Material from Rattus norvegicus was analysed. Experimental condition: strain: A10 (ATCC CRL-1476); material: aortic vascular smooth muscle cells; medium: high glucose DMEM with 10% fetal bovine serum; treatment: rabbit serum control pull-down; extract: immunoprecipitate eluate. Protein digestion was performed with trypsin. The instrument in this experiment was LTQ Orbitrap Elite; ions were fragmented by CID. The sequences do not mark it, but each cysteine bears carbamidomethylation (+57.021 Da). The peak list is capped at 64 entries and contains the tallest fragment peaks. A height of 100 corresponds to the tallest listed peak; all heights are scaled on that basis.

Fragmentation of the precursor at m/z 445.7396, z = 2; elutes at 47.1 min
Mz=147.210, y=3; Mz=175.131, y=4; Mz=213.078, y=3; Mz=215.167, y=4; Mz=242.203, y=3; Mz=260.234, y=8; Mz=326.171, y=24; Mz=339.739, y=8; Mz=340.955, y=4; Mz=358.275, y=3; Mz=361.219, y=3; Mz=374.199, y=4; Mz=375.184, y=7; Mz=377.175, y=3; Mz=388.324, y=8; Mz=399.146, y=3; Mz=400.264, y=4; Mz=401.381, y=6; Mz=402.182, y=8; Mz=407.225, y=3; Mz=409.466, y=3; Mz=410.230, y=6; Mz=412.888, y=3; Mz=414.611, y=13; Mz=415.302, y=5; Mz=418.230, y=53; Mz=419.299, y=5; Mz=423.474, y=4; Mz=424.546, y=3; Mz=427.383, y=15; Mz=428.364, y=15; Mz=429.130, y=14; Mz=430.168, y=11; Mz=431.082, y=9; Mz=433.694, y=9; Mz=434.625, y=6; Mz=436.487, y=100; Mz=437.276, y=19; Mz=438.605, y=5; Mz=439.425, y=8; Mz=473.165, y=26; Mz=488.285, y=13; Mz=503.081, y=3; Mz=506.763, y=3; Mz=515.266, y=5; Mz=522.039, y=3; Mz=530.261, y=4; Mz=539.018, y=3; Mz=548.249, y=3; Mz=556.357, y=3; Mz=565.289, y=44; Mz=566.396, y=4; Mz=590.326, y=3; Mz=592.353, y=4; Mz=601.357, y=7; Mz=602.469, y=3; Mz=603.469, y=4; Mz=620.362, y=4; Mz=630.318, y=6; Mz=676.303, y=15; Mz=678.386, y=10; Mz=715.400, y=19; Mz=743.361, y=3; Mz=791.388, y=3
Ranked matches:
#1 DPLFGSVR 98%
Mods: none | Molecular formula: C40H63N11O12 | Calculated monoisotopic mass: 889.4658 Da | Share of listed intensity explained: 23% | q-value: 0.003 | Measured neutral mass: 889.465 Da
Matched peaks: b(2) 213.08 | b(3) 326.17 | y(3) 361.22 | y(4) 418.23 | b(5) 530.26 | y(5) 565.29 | y(6) 678.39